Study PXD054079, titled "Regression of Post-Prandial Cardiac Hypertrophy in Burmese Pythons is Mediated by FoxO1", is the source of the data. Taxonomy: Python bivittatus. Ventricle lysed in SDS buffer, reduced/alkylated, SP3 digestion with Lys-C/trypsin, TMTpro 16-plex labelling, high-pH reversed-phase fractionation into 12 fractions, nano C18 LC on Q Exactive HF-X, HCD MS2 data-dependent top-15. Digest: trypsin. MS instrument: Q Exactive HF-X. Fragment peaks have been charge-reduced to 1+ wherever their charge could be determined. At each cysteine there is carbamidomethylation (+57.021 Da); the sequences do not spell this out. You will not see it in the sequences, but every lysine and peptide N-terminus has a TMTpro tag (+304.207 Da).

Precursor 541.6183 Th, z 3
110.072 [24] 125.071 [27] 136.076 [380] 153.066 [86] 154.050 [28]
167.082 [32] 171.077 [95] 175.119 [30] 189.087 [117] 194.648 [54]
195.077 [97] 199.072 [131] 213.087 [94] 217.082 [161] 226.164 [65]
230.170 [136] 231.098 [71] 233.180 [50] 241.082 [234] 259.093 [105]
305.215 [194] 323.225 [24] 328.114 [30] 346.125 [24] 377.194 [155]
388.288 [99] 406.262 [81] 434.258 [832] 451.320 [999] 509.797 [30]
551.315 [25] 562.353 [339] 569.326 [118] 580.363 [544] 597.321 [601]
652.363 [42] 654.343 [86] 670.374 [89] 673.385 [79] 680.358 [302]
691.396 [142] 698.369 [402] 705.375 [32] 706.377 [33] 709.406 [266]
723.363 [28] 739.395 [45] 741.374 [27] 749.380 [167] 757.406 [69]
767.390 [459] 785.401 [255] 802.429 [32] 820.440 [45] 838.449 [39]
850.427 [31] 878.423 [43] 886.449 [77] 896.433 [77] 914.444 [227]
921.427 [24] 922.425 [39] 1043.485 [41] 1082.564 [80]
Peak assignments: 451.320 -> y1+, 226.164 -> y1++, 580.363 -> y2+, 709.406 -> y3+, 838.449 -> y4+, 434.258 -> b1+, 597.321 -> b2+, 698.369 -> b3+, 785.401 -> b4+, 914.444 -> b5+, 1043.485 -> b6+, 562.353 -> y2-H2O+, 691.396 -> y3-H2O+, 820.440 -> y4-H2O+, 680.358 -> b3-H2O+, 767.390 -> b4-H2O+, 896.433 -> b5-H2O+, 406.262 -> a1+, 569.326 -> a2+, 670.374 -> a3+, 757.406 -> a4+, 886.449 -> a5+, 171.077 -> internal TS-H2O, 189.087 -> internal TS, 199.072 -> internal SE-H2O, 217.082 -> internal SE, 231.098 -> internal EE-CO, 241.082 -> internal EE-H2O, 259.093 -> internal EE, 328.114 -> internal SEE-H2O, 346.125 -> internal SEE, 136.076 -> immonium Y, 305.215 -> tag ion
Peptide call: EYTSEEEK (prob. 99%)
PTMs: only the fixed ones
Chemical formula: C58[13C]14H113N11[15N]4O26
Share of listed intensity explained: 81%
Cleavages seen: 7 of 7
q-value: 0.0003
Observed mass: 1621.833 Da